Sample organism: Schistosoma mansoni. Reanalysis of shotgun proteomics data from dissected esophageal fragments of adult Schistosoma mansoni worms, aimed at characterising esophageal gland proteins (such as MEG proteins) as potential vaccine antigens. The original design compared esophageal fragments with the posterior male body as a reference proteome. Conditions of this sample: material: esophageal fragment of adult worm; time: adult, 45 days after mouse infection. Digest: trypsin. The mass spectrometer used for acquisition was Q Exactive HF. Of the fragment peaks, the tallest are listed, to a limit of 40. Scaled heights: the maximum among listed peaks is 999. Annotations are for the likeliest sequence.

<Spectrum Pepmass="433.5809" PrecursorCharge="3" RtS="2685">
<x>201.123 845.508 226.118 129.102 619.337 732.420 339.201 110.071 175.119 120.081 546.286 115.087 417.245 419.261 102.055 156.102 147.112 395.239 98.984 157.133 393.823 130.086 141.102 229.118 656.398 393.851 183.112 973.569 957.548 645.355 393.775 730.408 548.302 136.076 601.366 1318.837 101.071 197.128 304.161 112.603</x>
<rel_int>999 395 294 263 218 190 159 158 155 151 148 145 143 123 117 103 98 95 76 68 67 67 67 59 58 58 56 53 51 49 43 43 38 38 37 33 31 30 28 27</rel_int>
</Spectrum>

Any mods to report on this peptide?
No, there is none to report.

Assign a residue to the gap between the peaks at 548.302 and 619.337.
Observed difference: 71.035. Matching residue: alanine (A). Residue mass: 71.037.

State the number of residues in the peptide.
It contains 12 residues.

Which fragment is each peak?
147.11 (y_1); 419.26 (y_4); 548.30 (y_5); 619.34 (y_6); 732.42 (y_7); 845.51 (y_8); 973.57 (y_9); 395.24 (y_11^3+); 229.12 (b_2); 129.10 (y_1-18); 130.09 (y_1-17); 201.12 (a_2); 226.12 (internal PQ); 339.20 (internal IPQ); 101.07 (Q immonium); 102.06 (E immonium)

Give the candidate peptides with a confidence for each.
DIPQLIAEGSKK [confident]
Probably mixed in: KLAITEVELER/3 at m/z 434.25, with 175.12 (y_1); 304.16 (y_2); 417.25 (y_3); 546.29 (y_4); 645.36 (y_5); 656.40 (b_6)